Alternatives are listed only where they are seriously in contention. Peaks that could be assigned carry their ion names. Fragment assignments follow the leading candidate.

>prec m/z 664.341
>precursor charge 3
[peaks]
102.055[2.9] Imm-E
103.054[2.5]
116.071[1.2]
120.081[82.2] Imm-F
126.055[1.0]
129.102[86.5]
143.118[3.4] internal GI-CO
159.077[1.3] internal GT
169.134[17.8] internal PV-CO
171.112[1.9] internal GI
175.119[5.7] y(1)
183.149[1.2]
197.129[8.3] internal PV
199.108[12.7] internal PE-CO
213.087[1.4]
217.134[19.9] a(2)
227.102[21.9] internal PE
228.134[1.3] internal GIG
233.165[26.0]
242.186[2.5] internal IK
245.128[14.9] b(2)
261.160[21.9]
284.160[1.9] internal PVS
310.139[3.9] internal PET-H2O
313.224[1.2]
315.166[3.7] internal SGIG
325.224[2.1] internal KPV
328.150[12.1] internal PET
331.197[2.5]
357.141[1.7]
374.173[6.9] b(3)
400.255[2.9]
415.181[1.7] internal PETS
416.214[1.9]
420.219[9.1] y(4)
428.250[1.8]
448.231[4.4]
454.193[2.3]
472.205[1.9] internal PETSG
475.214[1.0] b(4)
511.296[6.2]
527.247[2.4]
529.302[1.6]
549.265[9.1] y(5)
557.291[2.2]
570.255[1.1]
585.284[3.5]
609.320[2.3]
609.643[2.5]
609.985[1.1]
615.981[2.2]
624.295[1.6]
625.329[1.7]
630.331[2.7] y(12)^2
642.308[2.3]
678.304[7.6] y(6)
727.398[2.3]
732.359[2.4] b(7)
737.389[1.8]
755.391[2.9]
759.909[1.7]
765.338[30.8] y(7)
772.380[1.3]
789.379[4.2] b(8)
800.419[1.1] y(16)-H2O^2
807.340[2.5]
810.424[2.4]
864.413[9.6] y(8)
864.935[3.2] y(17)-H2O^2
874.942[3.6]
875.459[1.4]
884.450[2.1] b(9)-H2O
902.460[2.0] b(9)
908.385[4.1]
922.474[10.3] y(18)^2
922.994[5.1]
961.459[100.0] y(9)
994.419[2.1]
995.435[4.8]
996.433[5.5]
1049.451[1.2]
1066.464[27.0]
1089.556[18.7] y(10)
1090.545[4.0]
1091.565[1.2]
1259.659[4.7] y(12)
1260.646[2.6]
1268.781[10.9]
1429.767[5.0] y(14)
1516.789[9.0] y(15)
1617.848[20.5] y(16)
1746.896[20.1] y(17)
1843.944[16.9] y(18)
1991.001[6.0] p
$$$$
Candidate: FPETSGIGIKPVSEEGTSR
Assignment confidence: near certain, 99%
Chemical formula: C86H139N23O31 | Intensity explained: 65% | Protein match: Isocitrate dehydrogenase [NADP] (icd, P39126) | Species: Bacillus subtilis | Stretches of unproven order: G6-I7, G16-S18

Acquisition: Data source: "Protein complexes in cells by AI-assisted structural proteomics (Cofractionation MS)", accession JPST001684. The sample is from Bacillus subtilis subsp. subtilis str. 168. Sample conditions: strain: 168. Digestion of the proteins employed trypsin. The instrument in this experiment was Q Exactive.